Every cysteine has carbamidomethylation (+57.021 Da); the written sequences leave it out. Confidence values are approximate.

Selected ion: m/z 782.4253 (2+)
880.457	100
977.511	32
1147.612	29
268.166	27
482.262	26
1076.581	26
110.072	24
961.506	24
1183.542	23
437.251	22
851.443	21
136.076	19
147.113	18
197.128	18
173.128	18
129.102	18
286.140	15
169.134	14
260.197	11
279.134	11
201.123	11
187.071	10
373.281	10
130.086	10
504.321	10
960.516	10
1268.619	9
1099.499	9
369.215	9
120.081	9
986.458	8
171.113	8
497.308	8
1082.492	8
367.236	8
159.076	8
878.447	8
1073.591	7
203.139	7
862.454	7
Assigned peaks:
y2: 203.139
b8: 880.457
b9: 977.511
b10: 1076.581
b11: 1147.612
b8-H2O: 862.454
internal AVP: 268.166
internal AVD: 286.140
internal AVPV: 367.236
internal PTAV: 369.215
internal PVAVD: 482.262
imm(Y): 136.076
Candidates: {"YGYKPTAVPVAVDAL": 0.85}
Modified residues: none; Chemical formula: C74H114N16O21; Monoisotopic mass: 1562.8344 Da; Precursor mass error: +1.0 ppm; Intensity explained: 46%; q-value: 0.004; Measured neutral mass: 1562.836 Da; Specificity: one end was not made by the enzyme; Residues whose order the peaks leave open: Y1-V8, V12-D13, A14-L15

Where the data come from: The protein sample was treated with trypsin for digestion. Processing: isotope clusters collapsed and converted to charge 1; other peaks left as measured.